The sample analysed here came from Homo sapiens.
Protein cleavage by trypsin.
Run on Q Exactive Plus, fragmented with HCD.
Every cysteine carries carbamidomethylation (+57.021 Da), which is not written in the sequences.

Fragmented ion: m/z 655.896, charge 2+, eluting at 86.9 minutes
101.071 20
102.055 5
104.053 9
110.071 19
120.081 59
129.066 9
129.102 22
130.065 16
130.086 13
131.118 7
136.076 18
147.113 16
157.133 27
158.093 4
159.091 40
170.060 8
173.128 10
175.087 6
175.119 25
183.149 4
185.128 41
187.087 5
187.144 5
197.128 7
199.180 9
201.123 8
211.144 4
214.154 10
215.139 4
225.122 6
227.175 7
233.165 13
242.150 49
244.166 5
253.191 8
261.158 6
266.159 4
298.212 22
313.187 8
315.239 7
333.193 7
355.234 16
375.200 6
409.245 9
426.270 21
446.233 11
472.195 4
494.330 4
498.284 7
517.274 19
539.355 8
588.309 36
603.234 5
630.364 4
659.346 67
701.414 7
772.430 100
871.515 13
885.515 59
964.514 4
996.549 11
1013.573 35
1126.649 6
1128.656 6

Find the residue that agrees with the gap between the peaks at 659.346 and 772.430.
The difference is 113.084, which corresponds to leucine or isoleucine (L/I), residue mass 113.084.

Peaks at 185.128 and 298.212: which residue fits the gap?
Subtraction gives 113.084, which matches the residue mass of leucine or isoleucine (L/I) (113.084).

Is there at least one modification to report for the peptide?
No, none to report.

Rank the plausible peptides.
{"ALIQILAAAAAER": 0.99}

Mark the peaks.
| m/z | ion |
|---|---|
| 175.119 | y1+ +R |
| 375.200 | y3+ +AE |
| 446.233 | y4+ +A |
| 517.274 | y5+ +A |
| 588.309 | y6+ +A |
| 659.346 | y7+ +A |
| 772.430 | y8+ +L |
| 885.515 | y9+ +I |
| 1013.573 | y10+ +Q |
| 1126.649 | y11+ +I |
| 185.128 | b2+ +AL |
| 298.212 | b3+ +I |
| 426.270 | b4+ +Q |
| 539.355 | b5+ +I |
| 158.093 | y1-NH3+ |
| 996.549 | y10-NH3+ |
| 498.284 | y10-H2O++ |
| 409.245 | b4-NH3+ |
| 157.133 | a2+ |
| 199.180 | internal LI-CO |
| 214.154 | internal IQ-CO |
| 227.175 | internal LI |
| 242.150 | internal IQ |
| 355.234 | internal LIQ |
| 101.071 | imm(Q) |
| 102.055 | imm(E) |

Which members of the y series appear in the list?
y1, y3, y4, y5, y6, y7, y8, y9, y10 and y11.

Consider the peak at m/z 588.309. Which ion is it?
m/z: 588.309 | Ion: y6+ | Description: the last 6 residues (AAAAER), charge 1+